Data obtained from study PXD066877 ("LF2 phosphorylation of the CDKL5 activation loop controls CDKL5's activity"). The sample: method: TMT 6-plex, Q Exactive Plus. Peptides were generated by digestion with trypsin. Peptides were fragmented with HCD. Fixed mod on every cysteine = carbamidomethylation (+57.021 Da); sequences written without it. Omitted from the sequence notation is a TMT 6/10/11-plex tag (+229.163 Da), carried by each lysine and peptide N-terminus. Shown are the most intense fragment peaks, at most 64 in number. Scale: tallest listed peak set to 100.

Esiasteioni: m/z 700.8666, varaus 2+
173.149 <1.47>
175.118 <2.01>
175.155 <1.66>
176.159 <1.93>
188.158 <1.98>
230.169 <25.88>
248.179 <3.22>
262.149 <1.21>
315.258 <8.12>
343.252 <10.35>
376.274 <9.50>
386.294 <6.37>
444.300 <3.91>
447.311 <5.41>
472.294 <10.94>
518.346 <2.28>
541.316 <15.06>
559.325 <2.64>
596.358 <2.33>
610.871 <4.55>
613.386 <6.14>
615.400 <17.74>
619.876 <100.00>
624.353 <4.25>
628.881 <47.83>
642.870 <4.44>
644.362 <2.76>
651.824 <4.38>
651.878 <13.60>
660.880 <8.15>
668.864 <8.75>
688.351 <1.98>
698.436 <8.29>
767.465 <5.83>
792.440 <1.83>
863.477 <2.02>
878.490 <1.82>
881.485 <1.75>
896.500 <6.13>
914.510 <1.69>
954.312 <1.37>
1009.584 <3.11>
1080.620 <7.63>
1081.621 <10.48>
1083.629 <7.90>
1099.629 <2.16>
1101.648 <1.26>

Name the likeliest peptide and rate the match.
LES[+79.9663]M[+15.9949]PAAK
Chance of being right: 99%

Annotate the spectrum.
whole tag 230.169
a1 315.258
b1 343.252
y1 376.274
a2 444.300
y2 447.311
b2 472.294
y3 518.346
b3-H3PO4 541.316
y4 615.400
p-H3PO4 2+ 651.878
p-CH4SO 2+ 668.864
b4-H3PO4 688.351
y5-CH4SO 698.436

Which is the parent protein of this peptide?
Uncharacterized protein (CHLRE_07g325751v5, A0A2K3DJH0), residues 648 to 655.

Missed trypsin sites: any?
None present.

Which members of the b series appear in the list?
b1 and b2.